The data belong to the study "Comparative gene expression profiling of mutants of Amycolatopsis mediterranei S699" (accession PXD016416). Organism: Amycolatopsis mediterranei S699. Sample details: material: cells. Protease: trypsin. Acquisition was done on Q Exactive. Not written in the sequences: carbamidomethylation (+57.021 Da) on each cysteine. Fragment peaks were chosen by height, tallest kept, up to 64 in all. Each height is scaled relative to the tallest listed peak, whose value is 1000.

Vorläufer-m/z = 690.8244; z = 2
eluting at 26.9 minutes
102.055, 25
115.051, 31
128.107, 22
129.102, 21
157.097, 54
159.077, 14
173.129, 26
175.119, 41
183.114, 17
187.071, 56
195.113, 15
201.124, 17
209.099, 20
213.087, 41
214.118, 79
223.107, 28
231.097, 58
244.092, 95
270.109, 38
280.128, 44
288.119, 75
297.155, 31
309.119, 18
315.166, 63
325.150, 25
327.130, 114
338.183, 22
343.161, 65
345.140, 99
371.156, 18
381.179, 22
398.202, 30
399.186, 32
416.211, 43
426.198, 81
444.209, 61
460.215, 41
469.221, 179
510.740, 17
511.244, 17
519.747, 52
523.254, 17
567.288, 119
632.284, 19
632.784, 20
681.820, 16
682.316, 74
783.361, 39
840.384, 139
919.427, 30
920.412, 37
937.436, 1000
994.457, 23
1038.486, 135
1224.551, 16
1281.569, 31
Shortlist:
1. VGGETPGTDTQYR [99%]
Modifications: none; Formula: C57H89N17O23; Calculated monoisotopic mass: 1379.6317 Da; Precursor mass error: +1.8 ppm; Share of listed intensity explained: 90%; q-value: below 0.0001; Species: Amycolatopsis mediterranei; Residues the ladder does not order: T10-Q11
Annotation: 102.055 (imm. E), 115.051 (internal GG), 129.102 (a2), 157.097 (b2), 159.077 (internal GT), 175.119 (y1), 187.071 (internal GE), 213.087 (internal ET-H2O), 214.118 (b3), 231.097 (internal ET), 244.092 (internal GGE), 270.109 (internal GET-H2O), 288.119 (internal GET), 315.166 (a4), 325.150 (b4-H2O), 327.130 (internal DTQ-H2O), 338.183 (y2), 343.161 (b4), 345.140 (internal DTQ), 371.156 (internal PGTD), 416.211 (a5), 426.198 (b5-H2O), 444.209 (b5), 460.215 (y8-H2O^2+), 469.221 (y8^2+), 510.740 (y9-H2O^2+), 511.244 (y9-H2O^2+ 13C), 519.747 (y9^2+), 523.254 (b6-H2O), 567.288 (y4), 632.284 (y12-H2O^2+), 632.784 (y12-H2O^2+ 13C), 681.820 (parent-H2O^2+), 682.316 (y5), 783.361 (y6), 840.384 (y7), 919.427 (y8-H2O), 920.412 (y8-NH3), 937.436 (y8), 1038.486 (y9), 1224.551 (y11), 1281.569 (y12)